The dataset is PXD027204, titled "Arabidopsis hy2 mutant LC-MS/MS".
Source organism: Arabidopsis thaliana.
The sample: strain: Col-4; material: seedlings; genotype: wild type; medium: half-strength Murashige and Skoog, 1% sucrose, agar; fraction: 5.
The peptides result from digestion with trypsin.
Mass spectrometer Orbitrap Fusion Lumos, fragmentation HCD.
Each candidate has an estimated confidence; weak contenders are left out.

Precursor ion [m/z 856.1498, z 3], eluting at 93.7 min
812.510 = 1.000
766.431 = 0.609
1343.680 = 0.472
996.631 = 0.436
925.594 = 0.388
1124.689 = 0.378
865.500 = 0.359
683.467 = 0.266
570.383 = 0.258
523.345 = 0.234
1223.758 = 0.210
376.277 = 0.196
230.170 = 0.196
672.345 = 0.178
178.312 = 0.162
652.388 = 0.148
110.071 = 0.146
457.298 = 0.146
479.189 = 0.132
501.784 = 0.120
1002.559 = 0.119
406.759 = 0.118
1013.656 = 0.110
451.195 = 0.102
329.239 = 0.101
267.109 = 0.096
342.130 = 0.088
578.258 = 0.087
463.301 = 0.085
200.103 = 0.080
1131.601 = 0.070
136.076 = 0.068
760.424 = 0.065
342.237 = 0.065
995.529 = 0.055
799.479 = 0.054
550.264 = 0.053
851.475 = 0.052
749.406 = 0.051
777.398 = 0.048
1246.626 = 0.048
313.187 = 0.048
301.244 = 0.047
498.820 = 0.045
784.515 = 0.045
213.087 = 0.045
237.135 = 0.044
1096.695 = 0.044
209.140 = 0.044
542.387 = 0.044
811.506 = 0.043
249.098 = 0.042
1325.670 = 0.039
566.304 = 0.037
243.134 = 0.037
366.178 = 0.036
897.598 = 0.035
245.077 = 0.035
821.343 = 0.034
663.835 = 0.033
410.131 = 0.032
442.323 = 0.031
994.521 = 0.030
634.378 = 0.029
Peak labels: 376.277 y1, 523.345 y2, 652.388 y3, 766.431 y4, 865.500 y5, 1002.559 y6, 501.784 y6^2, 1131.601 y7, 566.304 y7^2, 1246.626 y8, 1343.680 y9, 672.345 y9^2, 329.239 b1, 457.298 b2, 570.383 b3, 683.467 b4, 812.510 b5, 925.594 b6, 996.631 b7, 1124.689 b8, 1223.758 b9, 851.475 b13^2, 634.378 y3-H2O, 749.406 y4-NH3, 1325.670 y9-H2O, 663.835 y9-NH3^2, 777.398 y11-NH3^2, 301.244 a1, 542.387 a3, 784.515 a5, 897.598 a6, 1096.695 a8, 200.103 internal AQ, 209.140 internal HV-CO, 213.087 internal PD, 237.135 internal HV, 243.134 internal LE, 245.077 internal DE, 249.098 internal EH-H2O, 267.109 internal EH, 313.187 internal IAQ, 342.130 internal PDE, 366.178 internal EHV, 479.189 internal PDEH, 578.258 internal PDEHV, 110.071 imm H, 230.170 whole tag
Suggested sequence: (tmt)-VQLLEIAQVPDEHVNEFK(tmt) (prob. 99%)
PTMs: a TMT 6/10/11-plex tag on the N-terminus and a TMT 6/10/11-plex tag on K18
Calculated mass: 2565.4208 Da
Precursor error: +2.6 ppm
Explained intensity: 87%
Bonds covered: 17 of 17
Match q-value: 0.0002
Neutral mass: 2565.428 Da